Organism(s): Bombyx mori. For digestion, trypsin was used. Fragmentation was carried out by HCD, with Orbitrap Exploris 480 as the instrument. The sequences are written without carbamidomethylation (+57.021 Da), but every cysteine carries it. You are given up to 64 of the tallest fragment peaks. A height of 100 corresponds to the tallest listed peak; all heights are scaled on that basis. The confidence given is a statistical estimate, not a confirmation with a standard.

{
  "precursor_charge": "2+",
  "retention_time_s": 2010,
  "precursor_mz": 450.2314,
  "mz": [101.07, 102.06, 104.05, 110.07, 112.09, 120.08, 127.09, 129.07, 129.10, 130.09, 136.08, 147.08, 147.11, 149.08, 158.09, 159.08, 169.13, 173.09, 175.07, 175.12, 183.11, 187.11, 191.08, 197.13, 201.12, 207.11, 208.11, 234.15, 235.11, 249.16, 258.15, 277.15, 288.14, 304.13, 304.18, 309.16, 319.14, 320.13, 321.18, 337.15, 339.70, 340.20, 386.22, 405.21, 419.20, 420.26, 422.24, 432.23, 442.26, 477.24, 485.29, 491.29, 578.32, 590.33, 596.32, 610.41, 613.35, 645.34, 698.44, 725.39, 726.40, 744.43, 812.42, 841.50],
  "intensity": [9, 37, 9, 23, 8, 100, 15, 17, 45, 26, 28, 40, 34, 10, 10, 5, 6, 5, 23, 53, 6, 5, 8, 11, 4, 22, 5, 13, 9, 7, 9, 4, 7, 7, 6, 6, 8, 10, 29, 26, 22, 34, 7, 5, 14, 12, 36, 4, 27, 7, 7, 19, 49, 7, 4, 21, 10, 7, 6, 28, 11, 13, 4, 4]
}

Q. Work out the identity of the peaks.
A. y(1) 147.11 | y(2) 234.15 | y(3) 321.18 | y(5) 491.29 | y(6) 578.32 | y(7) 725.39 | y(8) 812.42 | b(2) 175.07 | y(1)-H2O 129.10 | y(1)-NH3 130.09 | b(3)-H2O 304.13 | a(2) 147.08 | int SAV 258.15 | int FSAV 405.21 | immonium F 120.08

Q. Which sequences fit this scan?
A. SSFSAVSSK
Estimated confidence: confident
Also possible: none close

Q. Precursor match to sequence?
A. Taking 450.2271 as the calculated m/z, the error equals +9.6 ppm.

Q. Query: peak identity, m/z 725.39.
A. m/z 725.39 represents y(7), namely the last 7 residues (FSAVSSK), charge 1+.